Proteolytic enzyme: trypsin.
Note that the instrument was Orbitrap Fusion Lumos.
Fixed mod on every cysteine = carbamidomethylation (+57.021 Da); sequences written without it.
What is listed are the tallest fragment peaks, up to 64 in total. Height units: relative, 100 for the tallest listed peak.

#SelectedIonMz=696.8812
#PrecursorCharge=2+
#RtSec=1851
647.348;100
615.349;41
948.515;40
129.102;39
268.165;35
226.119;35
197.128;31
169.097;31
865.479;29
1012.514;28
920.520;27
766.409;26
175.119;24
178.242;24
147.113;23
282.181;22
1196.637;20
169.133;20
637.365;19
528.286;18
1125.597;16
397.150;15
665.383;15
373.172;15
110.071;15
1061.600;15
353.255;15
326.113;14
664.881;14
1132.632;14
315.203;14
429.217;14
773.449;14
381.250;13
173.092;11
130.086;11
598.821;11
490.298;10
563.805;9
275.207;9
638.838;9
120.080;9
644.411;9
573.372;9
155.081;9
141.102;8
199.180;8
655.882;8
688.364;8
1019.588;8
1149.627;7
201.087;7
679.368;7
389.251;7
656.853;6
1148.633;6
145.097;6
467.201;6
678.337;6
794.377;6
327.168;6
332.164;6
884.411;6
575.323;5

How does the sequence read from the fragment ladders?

The precursor m/z of 696.8812 at charge 2+ translates to a neutral mass of 1391.748 Da.

Beginning at water plus a proton (19.018), read the y ions from the C-terminus:
y1 147.113: +128.095 = K
y2 275.207: +128.094 = K
y3 389.251: +114.044 = N
y4 490.298: +101.047 = T
y5 637.365: +147.067 = F
y6 766.409: +129.044 = E
y7 865.479: +99.070 = V
y8 1012.514: +147.035 = M(+15.99)
y9 1125.597: +113.083 = L/I
y10 1196.637: +71.040 = A
Mass difference, last y ion to MH+: 196.12 = a gap that could be P + V

b ions in order from the N-terminus, measured from a proton (1.007):
b2 197.128: +196.121 = a gap that could be P + V
b3 268.165: +71.037 = A
b4 381.250: +113.085 = L/I
b5 528.286: +147.036 = M(+15.99)

Result: <196.121>ALM(ox)VEFTNKK, incomplete where a mass is shown. Leu and Ile weigh the same, so both are written L.

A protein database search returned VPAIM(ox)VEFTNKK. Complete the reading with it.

196.121 = VP (calculated 196.121)
Peptide mass: 1391.748 Da (calculated).

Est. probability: 99%
Assignments:
147.11 → y1+ +K
275.21 → y2+ +K
389.25 → y3+ +N
490.30 → y4+ +T
637.37 → y5+ +F
766.41 → y6+ +E
865.48 → y7+ +V
1012.51 → y8+ +M(ox)
1125.60 → y9+ +I
1196.64 → y10+ +A
598.82 → y10++
647.35 → y11++ +P
197.13 → b2+ +VP
268.17 → b3+ +A
381.25 → b4+ +I
528.29 → b5+ +M(ox)
129.10 → y1-H2O+
130.09 → y1-NH3+
948.52 → y8-CH4SO+
1061.60 → y9-CH4SO+
1132.63 → y10-CH4SO+
615.35 → y11-CH4SO++
638.84 → y11-NH3++
169.13 → a2+
353.26 → a4+
664.88 → precursor-CH4SO++
688.36 → precursor-NH3++
141.10 → internal-PA-CO
169.10 → internal-PA
282.18 → internal-PAI
332.16 → internal-AIM(ox)
429.22 → internal-PAIM(ox)
120.08 → immonium F
665.38 → precursor-CH4SO++ M+1